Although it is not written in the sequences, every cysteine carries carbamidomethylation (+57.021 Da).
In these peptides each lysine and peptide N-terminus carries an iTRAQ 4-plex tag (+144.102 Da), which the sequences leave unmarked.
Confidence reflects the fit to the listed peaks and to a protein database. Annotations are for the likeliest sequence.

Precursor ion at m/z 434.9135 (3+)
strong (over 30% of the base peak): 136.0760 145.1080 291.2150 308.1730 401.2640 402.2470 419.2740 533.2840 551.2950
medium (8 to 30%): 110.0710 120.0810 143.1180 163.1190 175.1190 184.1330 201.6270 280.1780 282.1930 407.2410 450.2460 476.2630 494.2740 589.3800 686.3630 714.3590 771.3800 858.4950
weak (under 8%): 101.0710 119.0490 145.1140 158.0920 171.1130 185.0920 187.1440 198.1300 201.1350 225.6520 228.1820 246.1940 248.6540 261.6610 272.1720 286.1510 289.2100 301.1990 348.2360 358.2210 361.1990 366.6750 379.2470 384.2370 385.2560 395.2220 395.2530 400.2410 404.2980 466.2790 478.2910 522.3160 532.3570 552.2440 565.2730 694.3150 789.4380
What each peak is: y1 = 291.2150; y2 = 419.2740; y3 = 532.3570; y4 = 589.3800; b1 = 308.1730; b2 = 407.2410; b3 = 494.2740; b4 = 551.2950; b5 = 714.3590; b6 = 771.3800; y2-18 = 401.2640; y2-17 = 402.2470; y2-17^2 = 201.6270; b3-18 = 476.2630; b4-18 = 533.2840; a1 = 280.1780; a2 = 379.2470; a3 = 466.2790; a5 = 686.3630; internal GL-28 = 143.1180; internal GL = 171.1130; immonium Q = 101.0710; immonium Y = 136.0760; intact tag = 145.1080
First choice: YVSGYGLQK
Estimated probability: 99%
Alternative assignments: none in contention
Modifications: only the fixed ones
Elemental formula: C55[13C]6H95N13[15N]2O16
Calculated mass: 1301.7223 Da
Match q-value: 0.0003
Organism: Mus musculus
Neutral mass: 1301.719 Da
Stretches of unproven order: none

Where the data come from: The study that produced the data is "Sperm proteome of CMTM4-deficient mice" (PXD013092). Sampled organism(s): Mus musculus. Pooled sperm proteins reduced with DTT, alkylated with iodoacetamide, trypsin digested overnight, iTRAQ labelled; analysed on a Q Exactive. Sample details: material: sperm; itraq mix: Cmtm4 knockout and wild type. The enzyme used for digestion was trypsin. Analysis was carried out on Q Exactive.